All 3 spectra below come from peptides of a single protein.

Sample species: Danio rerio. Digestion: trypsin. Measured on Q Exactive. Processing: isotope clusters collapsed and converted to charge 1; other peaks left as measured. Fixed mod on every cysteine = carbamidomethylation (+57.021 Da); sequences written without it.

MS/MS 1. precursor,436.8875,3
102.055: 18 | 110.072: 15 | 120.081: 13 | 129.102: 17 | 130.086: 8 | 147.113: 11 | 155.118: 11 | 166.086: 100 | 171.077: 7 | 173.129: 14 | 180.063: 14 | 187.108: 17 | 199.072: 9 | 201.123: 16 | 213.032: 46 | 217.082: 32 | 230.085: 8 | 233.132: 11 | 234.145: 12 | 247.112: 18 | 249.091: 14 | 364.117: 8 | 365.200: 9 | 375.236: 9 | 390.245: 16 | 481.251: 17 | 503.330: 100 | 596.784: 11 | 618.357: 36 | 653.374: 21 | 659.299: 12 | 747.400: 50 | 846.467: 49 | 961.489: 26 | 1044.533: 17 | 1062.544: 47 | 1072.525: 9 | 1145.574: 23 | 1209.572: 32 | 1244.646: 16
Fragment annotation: y1 147.113, y2 234.145, y3 390.245, y4 503.330, y5 618.357, y6 747.400, y7 846.467, y8 961.489, y8 2+ 481.251, y9 1062.544, y10 1209.572, b2 247.112, y1-H2O 129.102, y1-NH3 130.086, y6-H2O 2+ 365.200, y9-H2O 1044.533, y10-CH4SO 1145.574, y10-NH3 2+ 596.784, int(TD-H2O) 199.072, int(TD) 217.082, int(M[+15.9949]T) 249.091, int(M[+15.9949]TD) 364.117, immonium E 102.055
Best match: VM[+15.9949]TDVEDLRSK
Estimated probability: 99%

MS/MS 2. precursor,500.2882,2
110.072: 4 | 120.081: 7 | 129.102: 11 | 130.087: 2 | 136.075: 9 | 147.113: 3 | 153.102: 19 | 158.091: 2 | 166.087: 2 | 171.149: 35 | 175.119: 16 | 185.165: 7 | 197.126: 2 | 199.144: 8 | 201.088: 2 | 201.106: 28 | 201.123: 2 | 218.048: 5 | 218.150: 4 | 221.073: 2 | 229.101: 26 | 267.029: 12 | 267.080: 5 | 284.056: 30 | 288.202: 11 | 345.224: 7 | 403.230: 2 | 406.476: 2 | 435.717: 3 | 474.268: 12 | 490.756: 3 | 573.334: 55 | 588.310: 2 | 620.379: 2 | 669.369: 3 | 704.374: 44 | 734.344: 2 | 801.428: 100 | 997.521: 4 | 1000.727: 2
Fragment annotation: y1 175.119, y3 345.224, y4 474.268, y5 573.334, y6 704.374, y7 801.428, b2 199.144, y1-NH3 158.091, a2 171.149, int(VP) 197.126, int(EA) 201.088, int(PM-CO) 201.106, int(PM) 229.101
Best match: VVPMVEAVR
Estimated probability: 99%

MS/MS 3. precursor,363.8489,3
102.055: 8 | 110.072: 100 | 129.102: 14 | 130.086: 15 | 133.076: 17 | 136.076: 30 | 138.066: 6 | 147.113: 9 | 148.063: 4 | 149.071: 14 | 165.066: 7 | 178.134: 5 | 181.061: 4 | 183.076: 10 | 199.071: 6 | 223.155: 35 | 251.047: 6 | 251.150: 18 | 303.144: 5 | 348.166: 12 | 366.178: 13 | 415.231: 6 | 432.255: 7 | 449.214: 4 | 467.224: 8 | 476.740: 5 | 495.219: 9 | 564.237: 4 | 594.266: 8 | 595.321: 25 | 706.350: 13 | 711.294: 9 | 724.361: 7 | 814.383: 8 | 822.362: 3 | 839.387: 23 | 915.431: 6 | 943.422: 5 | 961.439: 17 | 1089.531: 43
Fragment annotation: y1 147.113, y3 432.255, y4 595.321, y5 724.361, y6 839.387, y7 2+ 476.740, b2 251.150, b3 366.178, b4 495.219, b6 814.383, b7 943.422, y1-H2O 129.102, y1-NH3 130.086, y3-NH3 415.231, y5-H2O 706.350, y6-NH3 822.362, b3-H2O 348.166, a2 223.155, a4 467.224, a7 915.431, prec 1089.531, int(EYR) 449.214, int(DEYR) 564.237, immonium E 102.055, immonium H 110.072, immonium Y 136.076
Best match: HIDEYREK
Estimated probability: 99%

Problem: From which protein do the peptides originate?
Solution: Apolipoprotein A-Ia (apoa1a, O42363).

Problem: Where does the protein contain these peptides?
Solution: VMTDVEDLRSK (106-116), HIDEYREK (131-138), VVPMVEAVR (183-191).

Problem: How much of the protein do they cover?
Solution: Sequence coverage: 28/262 residues, 11%.